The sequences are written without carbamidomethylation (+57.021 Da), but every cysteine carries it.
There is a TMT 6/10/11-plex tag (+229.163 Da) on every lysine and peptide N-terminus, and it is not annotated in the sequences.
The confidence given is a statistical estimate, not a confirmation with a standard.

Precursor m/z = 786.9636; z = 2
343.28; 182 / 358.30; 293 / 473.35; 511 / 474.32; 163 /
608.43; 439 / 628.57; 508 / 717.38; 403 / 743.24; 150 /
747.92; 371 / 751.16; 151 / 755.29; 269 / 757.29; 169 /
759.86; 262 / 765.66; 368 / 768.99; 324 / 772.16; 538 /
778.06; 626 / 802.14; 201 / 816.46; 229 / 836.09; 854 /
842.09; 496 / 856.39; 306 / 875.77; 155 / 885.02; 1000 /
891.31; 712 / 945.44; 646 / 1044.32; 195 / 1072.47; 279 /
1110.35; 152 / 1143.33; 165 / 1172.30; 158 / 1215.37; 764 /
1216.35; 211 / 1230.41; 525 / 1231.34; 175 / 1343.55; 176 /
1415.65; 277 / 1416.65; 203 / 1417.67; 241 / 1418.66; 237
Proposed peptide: LSASEVEVQLIR (prob. 0.99)
Formula: C66[13C]4H122N17[15N]O22; Theoretical neutral mass: 1571.9086 Da; Intensity explained: 35%; Backbone bonds with an ion: 7 of 11; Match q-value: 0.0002; Source protein: Centrosomal protein of 85 kDa (CEP85, Q6P2H3); Location: 416-427; Protein's organism: Homo sapiens; Neutral mass: 1571.913 Da; Stretches of unproven order: S4-E5, Q9-R12
What each peak is: 343.28 [b1+], 473.35 [a3+], 628.57 [y5+], 717.38 [b5+], 757.29 [y6+], 778.06 [prec-H2O++], 816.46 [b6+], 856.39 [y7+], 945.44 [b7+], 1044.32 [b8+], 1072.47 [y9+], 1143.33 [y10+], 1230.41 [y11+], 1231.34 [y11+ isotope]

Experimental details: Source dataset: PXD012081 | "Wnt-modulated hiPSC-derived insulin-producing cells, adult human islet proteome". Sample origin: Homo sapiens. Experimental condition: run type: fraction series; material: hiPSC-derived pancreatic endocrine cells and adult pancreatic islets (mixed in TMT pool); extract: basic pH reversed-phase peptide fraction. Protease: trypsin. These are CID spectra acquired on Orbitrap Fusion. Fragments were measured at unit resolution, so match them within 0.5 m/z.